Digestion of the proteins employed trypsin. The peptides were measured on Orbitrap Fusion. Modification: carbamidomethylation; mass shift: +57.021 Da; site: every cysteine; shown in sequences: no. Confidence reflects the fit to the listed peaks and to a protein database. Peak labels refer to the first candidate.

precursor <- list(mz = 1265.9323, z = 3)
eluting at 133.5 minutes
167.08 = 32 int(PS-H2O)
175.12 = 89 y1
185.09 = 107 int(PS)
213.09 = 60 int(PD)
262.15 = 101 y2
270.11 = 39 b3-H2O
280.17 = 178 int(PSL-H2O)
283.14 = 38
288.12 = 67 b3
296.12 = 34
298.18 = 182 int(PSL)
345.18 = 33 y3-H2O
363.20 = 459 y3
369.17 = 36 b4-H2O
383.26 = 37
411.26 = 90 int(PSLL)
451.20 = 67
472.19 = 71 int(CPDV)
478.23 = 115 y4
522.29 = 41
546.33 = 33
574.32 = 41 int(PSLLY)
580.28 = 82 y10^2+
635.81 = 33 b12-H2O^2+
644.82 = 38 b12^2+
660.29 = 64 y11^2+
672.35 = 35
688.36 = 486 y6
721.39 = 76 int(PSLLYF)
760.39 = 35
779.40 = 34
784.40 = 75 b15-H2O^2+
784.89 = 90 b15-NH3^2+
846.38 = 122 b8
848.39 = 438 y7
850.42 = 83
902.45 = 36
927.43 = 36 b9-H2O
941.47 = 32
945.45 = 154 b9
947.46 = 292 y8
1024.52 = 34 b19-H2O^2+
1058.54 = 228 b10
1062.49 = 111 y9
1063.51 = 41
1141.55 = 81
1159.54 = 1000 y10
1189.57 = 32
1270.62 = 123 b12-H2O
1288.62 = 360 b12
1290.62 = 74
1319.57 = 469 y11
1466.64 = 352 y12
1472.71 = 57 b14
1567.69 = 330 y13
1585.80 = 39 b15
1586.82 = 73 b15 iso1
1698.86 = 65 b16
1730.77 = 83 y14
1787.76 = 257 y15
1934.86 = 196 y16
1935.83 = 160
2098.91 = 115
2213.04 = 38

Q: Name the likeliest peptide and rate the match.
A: GETVTDKDVITEPSLLYFGYTFCPDVCPLDTSR, confident